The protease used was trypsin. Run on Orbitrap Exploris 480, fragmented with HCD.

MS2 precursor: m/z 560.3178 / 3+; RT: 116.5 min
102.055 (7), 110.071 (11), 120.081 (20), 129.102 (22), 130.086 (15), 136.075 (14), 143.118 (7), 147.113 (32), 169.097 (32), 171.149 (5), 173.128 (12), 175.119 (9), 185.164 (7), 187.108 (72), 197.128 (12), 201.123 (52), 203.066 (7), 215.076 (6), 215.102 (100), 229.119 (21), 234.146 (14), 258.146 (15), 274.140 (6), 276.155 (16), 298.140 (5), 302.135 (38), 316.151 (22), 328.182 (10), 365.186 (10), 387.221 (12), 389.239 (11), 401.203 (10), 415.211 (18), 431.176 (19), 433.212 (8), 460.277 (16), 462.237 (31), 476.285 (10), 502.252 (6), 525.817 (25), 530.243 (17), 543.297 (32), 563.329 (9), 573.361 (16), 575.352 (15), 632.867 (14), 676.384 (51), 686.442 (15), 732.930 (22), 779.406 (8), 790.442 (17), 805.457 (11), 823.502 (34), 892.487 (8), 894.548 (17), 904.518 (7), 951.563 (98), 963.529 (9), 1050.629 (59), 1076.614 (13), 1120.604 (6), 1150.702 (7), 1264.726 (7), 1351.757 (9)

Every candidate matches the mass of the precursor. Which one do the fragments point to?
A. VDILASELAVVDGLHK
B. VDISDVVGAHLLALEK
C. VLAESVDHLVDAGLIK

Choose B, VDISDVVGAHLLALEK. A count of matched b and y ions gives 9 for A, 21 for B and 2 for C.

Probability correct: 99%
Assigned peaks:
imm(E): 102.055
imm(H): 110.071
y1-H2O: 129.102
y1-NH3: 130.086
y1: 147.113
internal IS-CO: 173.128
a2: 187.108
internal IS: 201.123
internal SD: 203.066
b2: 215.102
internal DI: 229.119
y2-H2O: 258.146
y2: 276.155
internal DIS-H2O: 298.140
internal SDV: 302.135
internal DIS: 316.151
y3: 389.239
internal SDVV: 401.203
internal DISD: 431.176
y4: 460.277
y9^2+: 476.285
a5: 502.252
y10^2+: 525.817
b5: 530.243
y5: 573.361
y11^2+: 575.352
y12^2+: 632.867
y13^2+: 676.384
y6: 686.442
y14^2+: 732.930
y15^2+: 790.442
y7: 823.502
y8: 894.548
y9: 951.563
y10: 1050.629
y12: 1264.726
y13: 1351.757